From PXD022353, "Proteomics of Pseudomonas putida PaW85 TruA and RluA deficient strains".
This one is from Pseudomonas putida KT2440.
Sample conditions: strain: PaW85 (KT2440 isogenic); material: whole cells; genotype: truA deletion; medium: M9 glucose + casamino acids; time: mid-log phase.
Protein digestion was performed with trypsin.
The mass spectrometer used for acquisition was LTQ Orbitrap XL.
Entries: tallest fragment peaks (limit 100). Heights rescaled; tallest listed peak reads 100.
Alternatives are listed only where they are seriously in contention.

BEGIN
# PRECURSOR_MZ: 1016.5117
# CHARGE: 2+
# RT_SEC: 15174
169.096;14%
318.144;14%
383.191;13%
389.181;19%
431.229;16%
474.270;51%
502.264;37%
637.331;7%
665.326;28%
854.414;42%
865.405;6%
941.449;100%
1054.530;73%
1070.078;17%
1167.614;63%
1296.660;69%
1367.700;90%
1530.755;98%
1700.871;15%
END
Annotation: y8 854.414, y9 941.449, y10 1054.530, y11 1167.614, y12 1296.660, y13 1367.700, y14 1530.755, y16 1700.871, b2 169.096, b4 389.181, b5 502.264, b6 665.326, b8 865.405, a5 474.270, a6 637.331, int. PYG 318.144, int. PYGL 431.229
ID: APYGLYAELLSGTAFTMAR (0.99)
Elemental formula: C93H142N22O27S
Calculated mass: 2031.0135 Da
Precursor mass error: -2.3 ppm
Matched intensity: 96%
Cleavages seen: 10 of 18
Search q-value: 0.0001
Neutral mass: 2031.009 Da
Residues whose order the peaks leave open: A1-P2, G12-R19